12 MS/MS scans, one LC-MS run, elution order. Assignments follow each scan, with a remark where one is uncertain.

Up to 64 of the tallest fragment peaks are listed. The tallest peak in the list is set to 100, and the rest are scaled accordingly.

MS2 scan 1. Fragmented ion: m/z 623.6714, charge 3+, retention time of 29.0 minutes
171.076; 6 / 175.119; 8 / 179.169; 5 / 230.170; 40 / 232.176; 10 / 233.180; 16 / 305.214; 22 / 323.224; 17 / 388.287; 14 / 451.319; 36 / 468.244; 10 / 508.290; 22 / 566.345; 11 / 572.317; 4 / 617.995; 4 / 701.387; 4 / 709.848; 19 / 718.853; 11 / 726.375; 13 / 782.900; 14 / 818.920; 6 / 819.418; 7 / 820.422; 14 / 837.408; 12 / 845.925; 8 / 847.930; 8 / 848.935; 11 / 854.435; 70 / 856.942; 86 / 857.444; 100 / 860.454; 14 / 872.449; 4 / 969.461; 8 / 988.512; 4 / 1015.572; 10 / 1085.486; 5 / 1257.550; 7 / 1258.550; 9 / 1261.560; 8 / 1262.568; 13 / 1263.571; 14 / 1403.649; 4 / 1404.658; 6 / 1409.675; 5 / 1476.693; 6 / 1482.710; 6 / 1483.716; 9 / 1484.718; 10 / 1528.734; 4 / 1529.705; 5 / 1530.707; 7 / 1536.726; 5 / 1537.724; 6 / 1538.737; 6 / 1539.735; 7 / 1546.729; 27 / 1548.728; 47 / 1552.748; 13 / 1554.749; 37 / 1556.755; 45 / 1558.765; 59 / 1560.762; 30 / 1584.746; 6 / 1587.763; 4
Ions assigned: y4 = 854.44, y1 = 451.32, b3^2 = 508.29, tag ion = 305.21, b6^2 = 709.85, y3 = 726.38, y4-17 = 837.41, y2 = 566.35, b1 = 468.24, b3 = 1015.57, y5 = 969.46, b4^2 = 572.32, y6^2 = 701.39, precursor-17^3 = 618.00
Best candidate: [TMTpro]-M[Dioxidation]K[TMTpro]DQC[Carbamidomethyl]DK[TMTpro]
Est. probability: 0.90

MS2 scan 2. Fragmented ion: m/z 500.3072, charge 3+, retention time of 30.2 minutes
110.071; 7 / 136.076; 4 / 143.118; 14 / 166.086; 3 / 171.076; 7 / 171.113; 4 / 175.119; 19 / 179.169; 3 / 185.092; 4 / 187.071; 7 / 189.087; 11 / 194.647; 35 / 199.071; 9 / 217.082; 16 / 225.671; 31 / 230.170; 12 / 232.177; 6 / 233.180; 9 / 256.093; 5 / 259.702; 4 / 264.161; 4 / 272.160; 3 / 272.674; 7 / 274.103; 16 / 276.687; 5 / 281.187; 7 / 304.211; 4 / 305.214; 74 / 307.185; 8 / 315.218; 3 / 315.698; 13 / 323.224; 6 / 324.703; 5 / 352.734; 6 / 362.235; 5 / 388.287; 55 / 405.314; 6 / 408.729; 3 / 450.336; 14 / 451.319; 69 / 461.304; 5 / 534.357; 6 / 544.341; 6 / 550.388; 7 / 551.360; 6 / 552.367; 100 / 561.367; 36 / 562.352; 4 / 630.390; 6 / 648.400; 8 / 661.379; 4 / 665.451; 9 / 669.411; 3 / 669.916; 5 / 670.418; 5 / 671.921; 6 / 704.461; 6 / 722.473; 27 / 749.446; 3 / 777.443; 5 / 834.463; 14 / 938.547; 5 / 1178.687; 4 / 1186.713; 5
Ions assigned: y2 = 552.37, tag ion = 305.21, y1 = 451.32, b2 = 561.37, y4 = 722.47, internal-SE = 217.08, internal-SEG = 274.10, internal-GL-28 = 143.12, b5 = 834.46, b3-18^2 = 315.70, internal-SE-28 = 189.09, internal-SE-18 = 199.07, y3 = 665.45, b3 = 648.40, internal-EG = 187.07, b2-17^2 = 272.67, b2^2 = 281.19, a1 = 405.31, b2-17 = 544.34, y4-18^2 = 352.73, b3-18 = 630.39, y4-18 = 704.46, y2-18 = 534.36, b4 = 777.44, b3^2 = 324.70, y2^2 = 276.69, internal-SEG-18 = 256.09, y6 = 938.55, internal-GL = 171.11, internal-GLT = 272.16, b5-18^2 = 408.73, a4 = 749.45
Best candidate: K[TMTpro]QSEGLTK[TMTpro]
Est. probability: 0.85
Alternatives: another sequence or form, 0.15

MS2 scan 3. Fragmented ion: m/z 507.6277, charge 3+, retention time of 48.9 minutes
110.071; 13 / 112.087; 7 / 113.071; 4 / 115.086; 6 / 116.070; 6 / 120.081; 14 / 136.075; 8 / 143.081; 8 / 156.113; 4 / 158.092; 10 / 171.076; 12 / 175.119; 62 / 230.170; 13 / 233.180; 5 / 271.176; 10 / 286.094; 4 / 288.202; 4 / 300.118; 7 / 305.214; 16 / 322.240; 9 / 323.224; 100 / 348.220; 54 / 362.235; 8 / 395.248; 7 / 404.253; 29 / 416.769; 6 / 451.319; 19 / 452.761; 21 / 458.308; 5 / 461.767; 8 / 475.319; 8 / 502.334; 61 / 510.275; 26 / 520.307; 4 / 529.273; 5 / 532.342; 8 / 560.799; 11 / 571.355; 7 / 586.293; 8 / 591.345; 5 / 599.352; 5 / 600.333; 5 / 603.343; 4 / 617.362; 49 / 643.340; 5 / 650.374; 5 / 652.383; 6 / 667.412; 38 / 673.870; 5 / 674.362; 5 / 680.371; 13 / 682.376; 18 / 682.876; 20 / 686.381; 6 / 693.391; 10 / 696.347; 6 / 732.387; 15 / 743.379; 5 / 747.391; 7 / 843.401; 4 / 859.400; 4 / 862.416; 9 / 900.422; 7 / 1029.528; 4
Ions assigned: y1 = 175.12, y4 = 502.33, y5 = 617.36, b7^2 = 510.28, b6^2 = 452.76, tag ion = 305.21, y6 = 732.39, b8^2 = 560.80, y2-17 = 271.18, y1-17 = 158.09, b3 = 532.34, b2 = 475.32, b1 = 362.24, b5^2 = 395.25, immonium R-17 = 112.09, y5-17 = 600.33, y5-18 = 599.35, y9-17 = 1029.53, y2 = 288.20
Best candidate: [TMTpro]-GLGTRDN[Deamidated]TLIR
Est. probability: 0.99

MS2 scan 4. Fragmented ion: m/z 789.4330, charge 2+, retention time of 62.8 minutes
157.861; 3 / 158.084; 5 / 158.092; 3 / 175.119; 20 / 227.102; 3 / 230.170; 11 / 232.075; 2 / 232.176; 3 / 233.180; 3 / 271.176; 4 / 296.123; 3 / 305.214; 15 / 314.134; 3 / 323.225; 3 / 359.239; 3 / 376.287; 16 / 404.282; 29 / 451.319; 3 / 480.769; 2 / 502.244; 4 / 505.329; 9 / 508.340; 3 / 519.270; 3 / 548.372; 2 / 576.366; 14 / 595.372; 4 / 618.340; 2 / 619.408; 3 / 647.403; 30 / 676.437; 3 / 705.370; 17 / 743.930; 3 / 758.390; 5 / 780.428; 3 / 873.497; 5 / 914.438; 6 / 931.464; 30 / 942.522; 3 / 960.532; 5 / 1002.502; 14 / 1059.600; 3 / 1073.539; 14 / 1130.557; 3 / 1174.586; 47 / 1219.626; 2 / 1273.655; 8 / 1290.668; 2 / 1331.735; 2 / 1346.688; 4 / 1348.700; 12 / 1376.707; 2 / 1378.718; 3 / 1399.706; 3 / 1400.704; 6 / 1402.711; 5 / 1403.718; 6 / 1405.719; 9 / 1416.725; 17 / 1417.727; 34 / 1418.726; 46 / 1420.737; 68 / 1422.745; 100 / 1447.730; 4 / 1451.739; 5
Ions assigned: y11 = 1174.59, y8 = 931.46, b4 = 647.40, b1 = 404.28, y1 = 175.12, y6 = 705.37, a1 = 376.29, tag ion = 305.21, b3 = 576.37, y9 = 1002.50, y10 = 1073.54, b2 = 505.33, y8-17 = 914.44, b6 = 873.50, b7 = 960.53, y4-17 = 502.24, y2-17 = 271.18, internal-PQ[Deamidated]S-18 = 296.12, internal-PQ[Deamidated]S = 314.13, precursor-18^2 = 780.43, b7-18 = 942.52, b8 = 1059.60, y1-17 = 158.09, y4 = 519.27, internal-PQ[Deamidated] = 227.10, a4 = 619.41, y3 = 359.24, a3 = 548.37, y5 = 618.34, b10 = 1290.67, internal-C[Carbamidomethyl]A = 232.08, b9 = 1219.63
Best candidate: [TMTpro]-VTAAPQ[Deamidated]SVC[Carbamidomethyl]ALR
Est. probability: 0.98

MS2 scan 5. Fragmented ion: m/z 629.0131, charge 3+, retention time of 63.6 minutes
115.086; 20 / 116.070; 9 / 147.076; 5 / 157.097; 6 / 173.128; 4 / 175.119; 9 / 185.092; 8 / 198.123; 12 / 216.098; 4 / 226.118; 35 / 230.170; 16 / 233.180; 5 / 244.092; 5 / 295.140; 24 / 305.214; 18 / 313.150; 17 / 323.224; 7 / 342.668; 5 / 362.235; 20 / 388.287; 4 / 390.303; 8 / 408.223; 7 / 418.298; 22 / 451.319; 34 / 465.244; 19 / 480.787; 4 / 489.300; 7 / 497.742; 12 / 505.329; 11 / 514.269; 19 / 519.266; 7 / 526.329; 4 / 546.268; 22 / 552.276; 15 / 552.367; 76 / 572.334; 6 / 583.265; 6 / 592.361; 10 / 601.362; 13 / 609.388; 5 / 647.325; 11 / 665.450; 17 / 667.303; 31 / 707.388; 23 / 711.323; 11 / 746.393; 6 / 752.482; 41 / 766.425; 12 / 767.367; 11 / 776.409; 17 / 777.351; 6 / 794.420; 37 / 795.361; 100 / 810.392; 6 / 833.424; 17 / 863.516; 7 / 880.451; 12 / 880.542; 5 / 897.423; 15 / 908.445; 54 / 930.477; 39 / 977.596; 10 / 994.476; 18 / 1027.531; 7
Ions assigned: b4 = 795.36, y2 = 552.37, b5 = 908.45, y4 = 752.48, internal-PQ = 226.12, y1 = 451.32, b3 = 667.30, internal-PQS-18 = 295.14, b1 = 465.24, tag ion = 305.21, internal-PQS = 313.15, y3 = 665.45, b2 = 552.28, y8-17^2 = 601.36, a5 = 880.45, internal-PQ-28 = 198.12, a4 = 767.37, y6 = 977.60, y6^2 = 489.30, y5-17 = 863.52, b4-18 = 777.35, y5 = 880.54, internal-N[Deamidated]Q = 244.09, internal-QS = 216.10, y6-17^2 = 480.79
Best candidate: [TMTpro]-C[Carbamidomethyl]SN[Deamidated]QLPQSITK[TMTpro]
Est. probability: 0.98

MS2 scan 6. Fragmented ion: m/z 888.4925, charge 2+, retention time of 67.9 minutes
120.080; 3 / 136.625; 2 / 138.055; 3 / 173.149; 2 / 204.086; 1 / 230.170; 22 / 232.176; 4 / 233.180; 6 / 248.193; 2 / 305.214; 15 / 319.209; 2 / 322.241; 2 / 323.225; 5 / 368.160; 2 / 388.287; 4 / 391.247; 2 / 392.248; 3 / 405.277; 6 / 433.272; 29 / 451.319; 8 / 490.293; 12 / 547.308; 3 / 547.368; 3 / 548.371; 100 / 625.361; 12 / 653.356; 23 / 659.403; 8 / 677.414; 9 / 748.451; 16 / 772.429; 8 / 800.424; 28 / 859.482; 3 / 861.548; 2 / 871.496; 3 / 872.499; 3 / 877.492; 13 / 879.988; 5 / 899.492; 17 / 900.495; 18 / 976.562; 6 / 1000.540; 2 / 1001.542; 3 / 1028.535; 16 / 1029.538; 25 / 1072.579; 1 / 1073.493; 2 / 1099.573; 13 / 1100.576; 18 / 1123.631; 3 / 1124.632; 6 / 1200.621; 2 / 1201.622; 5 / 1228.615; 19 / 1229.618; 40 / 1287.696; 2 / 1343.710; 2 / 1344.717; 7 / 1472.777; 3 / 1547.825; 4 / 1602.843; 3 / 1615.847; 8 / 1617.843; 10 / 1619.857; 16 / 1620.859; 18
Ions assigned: y2 = 548.37, b1 = 433.27, b4 = 800.42, b3 = 653.36, b8 = 1228.62, b5 M+1 = 900.50, b7 M+1 = 1100.58, b5 = 899.49, b6 = 1028.54, y4 = 748.45, tag ion = 305.21, b7 = 1099.57, y5 = 877.49, b2 = 490.29, a3 = 625.36, y3 = 677.41, y1 = 451.32, a4 = 772.43, y3-18 = 659.40, a1 = 405.28, y6 = 976.56, precursor-17^2 = 879.99, immonium F = 120.08, y7 = 1123.63, y5-18 = 859.48, a5 = 871.50, y9 = 1343.71, a8 = 1200.62, a6 = 1000.54, internal-GYF = 368.16
Best candidate: [TMTpro]-QGYFVEAQ[Deamidated]PK[TMTpro]
Est. probability: 0.99

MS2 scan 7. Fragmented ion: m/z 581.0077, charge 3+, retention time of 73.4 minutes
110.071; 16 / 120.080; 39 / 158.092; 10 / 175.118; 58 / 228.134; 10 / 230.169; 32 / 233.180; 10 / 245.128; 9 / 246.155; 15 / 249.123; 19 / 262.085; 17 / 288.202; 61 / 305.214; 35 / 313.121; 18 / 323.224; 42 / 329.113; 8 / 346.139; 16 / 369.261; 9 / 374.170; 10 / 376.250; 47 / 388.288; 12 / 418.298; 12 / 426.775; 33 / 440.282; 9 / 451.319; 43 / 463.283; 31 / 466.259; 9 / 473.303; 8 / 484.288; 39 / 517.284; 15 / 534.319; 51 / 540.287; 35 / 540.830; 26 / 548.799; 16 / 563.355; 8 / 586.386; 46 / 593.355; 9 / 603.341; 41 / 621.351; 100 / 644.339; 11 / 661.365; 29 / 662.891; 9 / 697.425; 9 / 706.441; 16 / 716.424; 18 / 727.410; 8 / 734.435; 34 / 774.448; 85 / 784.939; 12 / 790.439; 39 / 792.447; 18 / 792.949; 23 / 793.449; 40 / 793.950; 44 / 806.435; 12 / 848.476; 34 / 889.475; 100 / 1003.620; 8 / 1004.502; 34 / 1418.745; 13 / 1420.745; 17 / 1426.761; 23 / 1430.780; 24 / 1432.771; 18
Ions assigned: y7 = 889.48, y6 = 774.45, y2 = 288.20, y1 = 175.12, b3^2 = 484.29, immonium F = 120.08, tag ion = 305.21, y8 = 1004.50, b2^2 = 426.78, y5 = 661.37, b4^2 = 540.83, y5-17 = 644.34, y1-17 = 158.09, internal-PFE = 374.17, b1^2 = 369.26, b6^2 = 662.89, b7^2 = 727.41
Best candidate: [TMTpro]-K[TMTpro]N[Deamidated]DIPFELR
Est. probability: 0.99

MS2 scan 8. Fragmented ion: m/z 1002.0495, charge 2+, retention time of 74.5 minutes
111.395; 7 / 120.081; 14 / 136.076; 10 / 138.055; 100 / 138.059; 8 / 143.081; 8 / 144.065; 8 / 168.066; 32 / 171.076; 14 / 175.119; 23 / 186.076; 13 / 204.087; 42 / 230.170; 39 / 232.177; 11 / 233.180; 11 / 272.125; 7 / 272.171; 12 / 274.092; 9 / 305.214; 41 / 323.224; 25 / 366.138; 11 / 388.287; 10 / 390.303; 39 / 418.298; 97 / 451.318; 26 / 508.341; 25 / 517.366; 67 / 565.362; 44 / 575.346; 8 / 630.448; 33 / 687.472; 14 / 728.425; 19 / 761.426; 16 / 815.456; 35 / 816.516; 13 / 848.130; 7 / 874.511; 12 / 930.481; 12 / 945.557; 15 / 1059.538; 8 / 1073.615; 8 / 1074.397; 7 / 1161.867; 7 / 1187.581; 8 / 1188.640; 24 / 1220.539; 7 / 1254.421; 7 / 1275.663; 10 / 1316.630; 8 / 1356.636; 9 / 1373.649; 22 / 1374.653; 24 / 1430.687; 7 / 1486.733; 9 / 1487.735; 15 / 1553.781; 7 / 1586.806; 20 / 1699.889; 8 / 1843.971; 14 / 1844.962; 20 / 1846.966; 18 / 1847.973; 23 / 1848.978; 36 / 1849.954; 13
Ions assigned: b1 = 418.30, b2 = 517.37, y3 = 565.36, tag ion = 305.21, a1 = 390.30, y5 = 815.46, b3 = 630.45, y1 = 451.32, y2 = 508.34, b8 = 1188.64, y10 M+1 = 1374.65, y10 = 1373.65, y4 = 728.43, b6 = 945.56, y11 M+1 = 1487.74, b4 = 687.47, b5 = 816.52, y6 = 930.48, immonium Y = 136.08, b9 = 1275.66, y11 = 1486.73, y8 = 1187.58, b7 = 1073.62, y9 = 1316.63
Best candidate: [TMTpro]-IVLGQ[Deamidated]EQDSYGGK[TMTpro]
Est. probability: 0.99

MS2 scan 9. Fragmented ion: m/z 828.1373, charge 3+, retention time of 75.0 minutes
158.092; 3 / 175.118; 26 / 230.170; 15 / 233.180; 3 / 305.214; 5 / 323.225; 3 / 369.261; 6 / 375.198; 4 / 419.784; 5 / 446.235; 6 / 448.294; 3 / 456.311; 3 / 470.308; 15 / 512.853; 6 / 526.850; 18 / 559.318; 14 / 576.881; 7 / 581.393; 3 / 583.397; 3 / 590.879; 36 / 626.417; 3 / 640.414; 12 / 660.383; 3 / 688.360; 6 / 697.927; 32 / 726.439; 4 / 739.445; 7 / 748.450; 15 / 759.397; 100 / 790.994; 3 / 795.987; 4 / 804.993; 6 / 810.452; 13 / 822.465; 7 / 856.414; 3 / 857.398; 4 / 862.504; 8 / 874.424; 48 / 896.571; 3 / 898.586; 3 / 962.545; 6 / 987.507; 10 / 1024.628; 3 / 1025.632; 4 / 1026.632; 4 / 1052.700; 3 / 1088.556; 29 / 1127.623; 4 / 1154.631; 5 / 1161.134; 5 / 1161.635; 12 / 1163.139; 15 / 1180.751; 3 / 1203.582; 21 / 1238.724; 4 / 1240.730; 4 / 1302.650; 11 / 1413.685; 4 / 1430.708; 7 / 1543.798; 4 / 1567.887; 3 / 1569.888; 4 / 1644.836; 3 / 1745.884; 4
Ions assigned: y7 = 759.40, y8 = 874.42, b5^2 = 590.88, b7^2 = 697.93, y10 = 1088.56, y1 = 175.12, y11 = 1203.58, b4^2 = 526.85, b3^2 = 470.31, b8^2 = 748.45, y5 = 559.32, b6^2 = 640.41, y12 = 1302.65, y9 = 987.51, b10^2 = 862.50, precursor-17^3 = 822.47, b8-18^2 = 739.45, y13 = 1430.71, b1^2 = 369.26, y6 = 688.36, b9^2 = 804.99, y4 = 446.24, b12^2 = 962.55, b2^2 = 419.78, tag ion = 305.21, y14 = 1543.80, b9-18^2 = 795.99, y13-17 = 1413.69, y8-17 = 857.40, y16 = 1745.88, y3 = 375.20, y8-18 = 856.41, y15 = 1644.84, y1-17 = 158.09, b4 = 1052.70, b5 = 1180.75
Best candidate: [TMTpro]-K[TMTpro]TTLQVDTLN[Deamidated]AELAAER
Est. probability: 0.99

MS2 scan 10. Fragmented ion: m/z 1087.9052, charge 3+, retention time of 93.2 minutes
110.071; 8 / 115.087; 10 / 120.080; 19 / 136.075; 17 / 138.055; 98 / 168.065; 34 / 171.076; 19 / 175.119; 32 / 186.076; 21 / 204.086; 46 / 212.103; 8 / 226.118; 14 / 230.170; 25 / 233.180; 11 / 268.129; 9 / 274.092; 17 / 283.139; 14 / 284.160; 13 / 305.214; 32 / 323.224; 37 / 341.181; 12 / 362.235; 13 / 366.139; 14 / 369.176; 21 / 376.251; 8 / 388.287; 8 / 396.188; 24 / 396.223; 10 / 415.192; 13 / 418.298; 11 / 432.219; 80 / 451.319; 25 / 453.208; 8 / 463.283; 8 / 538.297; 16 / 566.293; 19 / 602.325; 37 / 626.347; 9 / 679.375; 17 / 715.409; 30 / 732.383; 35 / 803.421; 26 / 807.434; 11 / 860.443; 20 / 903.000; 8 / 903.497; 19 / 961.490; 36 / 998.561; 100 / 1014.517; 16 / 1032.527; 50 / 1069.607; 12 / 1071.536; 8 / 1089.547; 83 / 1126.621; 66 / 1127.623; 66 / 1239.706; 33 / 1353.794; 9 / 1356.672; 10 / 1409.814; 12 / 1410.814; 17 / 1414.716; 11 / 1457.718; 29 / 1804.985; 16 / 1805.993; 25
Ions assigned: y10 = 998.56, b10 = 1089.55, y4 = 432.22, y12 M+1 = 1127.62, y12 = 1126.62, b9 = 1032.53, y6 = 602.33, b8 = 961.49, b5 = 732.38, y13 = 1239.71, tag ion = 305.21, y1 = 175.12, y7 = 715.41, b14 = 1457.72, b6 = 803.42, y19 M+1 = 1805.99, internal-P[Oxidation]GPQ = 396.19, internal-PP[Oxidation]GT = 369.18, b7 = 860.44, internal-P[Oxidation]GPQGL = 566.29, internal-P[Oxidation]G = 171.08, y15 M+1 = 1410.81, y19 = 1804.99, b9-18 = 1014.52, internal-GPQ = 283.14, internal-PQ = 226.12, y4-17 = 415.19, b1 = 362.24, internal-P[Oxidation]GI = 284.16, y11 = 1069.61, internal-GLP[Oxidation]G = 341.18, y15 = 1409.81, internal-PQGL = 396.22, b13 = 1356.67, internal-GPP[Oxidation] = 268.13, internal-P[Oxidation]GPQG = 453.21, b10-18 = 1071.54, y19^2 = 903.00
Best candidate: [TMTpro]-GPSGEAGTAGPP[Oxidation]GTP[Oxidation]GPQGLLGAP[Oxidation]GILGLP[Oxidation]GSR
Est. probability: 0.65
Alternatives: another sequence or form, 0.35

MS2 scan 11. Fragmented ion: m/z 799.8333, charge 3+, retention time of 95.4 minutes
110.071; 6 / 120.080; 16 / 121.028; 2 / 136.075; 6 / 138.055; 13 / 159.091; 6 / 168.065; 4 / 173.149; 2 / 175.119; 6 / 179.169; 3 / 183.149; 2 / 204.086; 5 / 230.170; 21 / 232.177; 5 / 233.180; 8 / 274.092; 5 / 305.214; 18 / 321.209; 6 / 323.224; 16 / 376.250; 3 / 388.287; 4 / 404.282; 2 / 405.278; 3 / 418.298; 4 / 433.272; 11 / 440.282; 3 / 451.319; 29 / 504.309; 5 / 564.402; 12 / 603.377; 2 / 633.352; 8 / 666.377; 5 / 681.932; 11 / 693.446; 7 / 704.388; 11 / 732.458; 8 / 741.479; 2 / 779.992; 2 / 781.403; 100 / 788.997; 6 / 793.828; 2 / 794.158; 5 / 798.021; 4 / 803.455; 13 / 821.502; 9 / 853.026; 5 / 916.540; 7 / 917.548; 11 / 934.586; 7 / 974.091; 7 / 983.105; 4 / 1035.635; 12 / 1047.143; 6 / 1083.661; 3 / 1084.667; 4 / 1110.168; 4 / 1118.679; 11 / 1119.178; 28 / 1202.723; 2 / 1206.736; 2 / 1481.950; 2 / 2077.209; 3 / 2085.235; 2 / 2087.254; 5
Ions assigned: nothing assigned
Best candidate: no reliable match

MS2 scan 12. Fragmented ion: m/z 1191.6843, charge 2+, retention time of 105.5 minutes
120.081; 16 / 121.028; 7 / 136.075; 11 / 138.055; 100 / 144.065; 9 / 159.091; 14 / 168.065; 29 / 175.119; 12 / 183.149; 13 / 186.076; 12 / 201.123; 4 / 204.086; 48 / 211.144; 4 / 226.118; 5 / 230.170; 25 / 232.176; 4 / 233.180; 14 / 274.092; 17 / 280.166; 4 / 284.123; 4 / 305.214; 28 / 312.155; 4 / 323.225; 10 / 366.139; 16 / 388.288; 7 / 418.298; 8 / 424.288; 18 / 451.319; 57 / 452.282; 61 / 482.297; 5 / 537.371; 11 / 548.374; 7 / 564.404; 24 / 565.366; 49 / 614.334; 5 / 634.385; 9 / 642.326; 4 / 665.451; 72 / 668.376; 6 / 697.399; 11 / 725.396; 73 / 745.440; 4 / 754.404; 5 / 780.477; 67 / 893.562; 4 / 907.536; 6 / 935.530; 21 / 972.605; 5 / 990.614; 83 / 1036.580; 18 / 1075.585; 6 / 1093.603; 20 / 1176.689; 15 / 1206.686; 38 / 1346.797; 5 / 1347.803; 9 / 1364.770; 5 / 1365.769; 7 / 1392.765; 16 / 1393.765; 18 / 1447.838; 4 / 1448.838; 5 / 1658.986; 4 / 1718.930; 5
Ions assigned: y6 = 990.61, b3 = 725.40, y3 = 665.45, y4 = 780.48, b1 = 452.28, y1 = 451.32, b2 = 565.37, b8 = 1206.69, tag ion = 305.21, y2 = 564.40, b5 = 935.53, b7 = 1093.60, b6 = 1036.58, b9 M+1 = 1393.77, a1 = 424.29, b9 = 1392.77, immonium F = 120.08, y7 = 1176.69, immonium W = 159.09, internal-PL-28 = 183.15, a2 = 537.37, a3 = 697.40, a9 M+1 = 1365.77, a5 = 907.54, internal-PLTGLW = 668.38, b7-18 = 1075.59, internal-PLTGL = 482.30, y9 = 1346.80, y6-18 = 972.61, a9 = 1364.77, y10 M+1 = 1448.84, internal-PL = 211.14, y10 = 1447.84, y5 = 893.56
Best candidate: [TMTpro]-FIC[Carbamidomethyl]PLTGLWPIN[Deamidated]TLK[TMTpro]
Est. probability: 0.99

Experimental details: The sample was prepared from Homo sapiens. Proteins were subjected to digestion with trypsin. The peptide ions were fragmented by HCD; the mass spectrometer was Orbitrap Exploris 480.